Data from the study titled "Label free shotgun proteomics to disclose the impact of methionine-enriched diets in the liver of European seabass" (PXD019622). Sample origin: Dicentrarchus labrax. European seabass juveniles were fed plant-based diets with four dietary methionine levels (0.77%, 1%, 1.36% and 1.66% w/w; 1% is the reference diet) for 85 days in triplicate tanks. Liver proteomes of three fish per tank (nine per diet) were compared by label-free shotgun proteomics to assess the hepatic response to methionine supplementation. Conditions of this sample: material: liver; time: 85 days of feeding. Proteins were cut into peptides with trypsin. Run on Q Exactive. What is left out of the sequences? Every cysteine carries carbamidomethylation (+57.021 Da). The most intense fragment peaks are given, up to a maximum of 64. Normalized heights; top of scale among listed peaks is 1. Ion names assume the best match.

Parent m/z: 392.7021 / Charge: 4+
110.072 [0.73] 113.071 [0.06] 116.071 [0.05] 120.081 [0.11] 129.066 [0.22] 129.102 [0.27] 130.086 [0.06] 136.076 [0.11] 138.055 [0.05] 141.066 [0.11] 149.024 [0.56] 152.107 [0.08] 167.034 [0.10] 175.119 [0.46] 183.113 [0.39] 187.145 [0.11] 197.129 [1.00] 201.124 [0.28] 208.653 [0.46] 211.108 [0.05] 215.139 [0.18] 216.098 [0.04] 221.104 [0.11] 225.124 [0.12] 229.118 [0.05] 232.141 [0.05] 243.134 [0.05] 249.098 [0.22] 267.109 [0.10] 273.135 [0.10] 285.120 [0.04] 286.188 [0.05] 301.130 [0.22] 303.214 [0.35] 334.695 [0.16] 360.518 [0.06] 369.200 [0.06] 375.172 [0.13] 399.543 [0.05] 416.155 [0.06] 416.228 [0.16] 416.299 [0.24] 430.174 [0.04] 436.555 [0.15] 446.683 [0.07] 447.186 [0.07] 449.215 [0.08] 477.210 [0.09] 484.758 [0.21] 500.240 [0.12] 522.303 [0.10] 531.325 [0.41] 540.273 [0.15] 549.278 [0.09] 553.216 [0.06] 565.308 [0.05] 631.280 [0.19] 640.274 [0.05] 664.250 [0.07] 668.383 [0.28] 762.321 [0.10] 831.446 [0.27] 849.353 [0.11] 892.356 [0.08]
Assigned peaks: y1 at 175.119, y2 at 303.214, y3 at 416.299, y3²⁺ at 208.653, y4 at 531.325, y5 at 668.383, y5²⁺ at 334.695, y6 at 831.446, y6²⁺ at 416.228, y7²⁺ at 484.758, y8²⁺ at 549.278, y9³⁺ at 399.543, b2 at 243.134, y2-NH3 at 286.188, y8-H2O²⁺ at 540.273, b2-H2O at 225.124, a2 at 215.139, EV-CO internal at 201.124, EV-H2O internal at 211.108, EV internal at 229.118, EH-H2O internal at 249.098, EH internal at 267.109, HY-CO internal at 273.135, HY internal at 301.130, YHD internal at 416.155, EHY internal at 430.174, HYHD internal at 553.216, imm. H at 110.072, imm. Y at 136.076
Candidate: ELEVEHYHDIKR
Confidence in the match: 0.99
Precursor error: +0.2 ppm
Intensity explained: 53%
Cleavages seen: 10 of 11
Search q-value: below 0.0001
Order not fixed by the main ion series: E1-L2